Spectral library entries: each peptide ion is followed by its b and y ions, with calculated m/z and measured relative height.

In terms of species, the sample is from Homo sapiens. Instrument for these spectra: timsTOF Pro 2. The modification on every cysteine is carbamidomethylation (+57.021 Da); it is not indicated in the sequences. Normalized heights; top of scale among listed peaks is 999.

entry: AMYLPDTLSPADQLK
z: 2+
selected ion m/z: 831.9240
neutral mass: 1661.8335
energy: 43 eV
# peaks
* 366.15[999] b3
* 479.23[906] b4
* 576.29[407] b5
* 671.37[837] y6
* 758.40[476] y7
* 871.49[662] y8
* 972.54[221] y9
* 992.48[534] b9
* 1087.56[651] y10
* 1089.53[105] b10
* 1184.62[697] y11
* 1297.70[267] y12
//

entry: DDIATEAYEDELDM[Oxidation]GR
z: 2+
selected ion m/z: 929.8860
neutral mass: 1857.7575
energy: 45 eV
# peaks
* 231.06[595] b2
* 344.15[587] b3
* 379.18[679] y3
* 415.18[244] b4
* 494.20[724] y4
* 516.23[549] b5
* 607.29[389] y5
* 645.27[618] b6
* 716.31[663] b7
* 736.33[305] y6
* 851.36[336] y7
* 879.37[404] b8
* 980.40[999] y8
* 1008.42[549] b9
* 1143.46[343] y9
* 1214.50[297] y10
* 1343.54[92] y11
* 1444.59[221] y12
* 1515.63[145] y13
//

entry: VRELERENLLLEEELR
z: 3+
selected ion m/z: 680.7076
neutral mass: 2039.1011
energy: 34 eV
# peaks
* 513.77[625] b8++
* 675.33[480] y5
* 683.40[526] b11++
* 747.92[420] b12++
* 788.41[381] y6
* 812.44[412] b13++
* 828.45[778] y13++
* 876.96[526] b14++
* 892.97[336] y14++
* 901.50[999] y7
* 933.50[145] b15++
* 1257.67[397] y10
//